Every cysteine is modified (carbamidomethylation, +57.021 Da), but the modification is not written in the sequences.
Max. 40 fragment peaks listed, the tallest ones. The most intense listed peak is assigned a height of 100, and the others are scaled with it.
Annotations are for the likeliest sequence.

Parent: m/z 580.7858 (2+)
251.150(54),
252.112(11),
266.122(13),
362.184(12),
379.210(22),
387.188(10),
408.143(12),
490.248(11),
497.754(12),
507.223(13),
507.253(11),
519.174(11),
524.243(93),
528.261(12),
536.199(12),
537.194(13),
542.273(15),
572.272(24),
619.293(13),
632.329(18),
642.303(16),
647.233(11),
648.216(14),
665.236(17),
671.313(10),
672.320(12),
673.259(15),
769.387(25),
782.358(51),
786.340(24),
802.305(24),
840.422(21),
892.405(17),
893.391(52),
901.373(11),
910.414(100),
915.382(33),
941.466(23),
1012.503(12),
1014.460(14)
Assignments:
490.25  y4
619.29  y5 +E
782.36  y6 +Y
910.41  y7 +Q
524.24  y8 2+ +H
251.15  b2 +LH
379.21  b3 +Q
542.27  b4 +Y
671.31  b5 +E
786.34  b6 +D
915.38  b7 +E
1014.46  b8 +V
892.41  y7-H2O
893.39  y7-NH3
362.18  b3-NH3
572.27  parent-NH3 2+
266.12  internal HQ
408.14  internal YED
536.20  internal QYED
Top candidate: LHQYEDEVK
Posterior probability: 0.99
Also possible: nothing close
Mods: none
Theoretical neutral mass: 1159.5510 Da
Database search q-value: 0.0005
Neutral mass: 1159.557 Da
Order taken from the database: none

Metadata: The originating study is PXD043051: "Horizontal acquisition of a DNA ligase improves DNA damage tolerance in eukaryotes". organism=Adineta vaga. Conditions of this sample: material: whole animal soluble protein extract. Protease for the digest: trypsin. Acquisition was done on timsTOF Pro.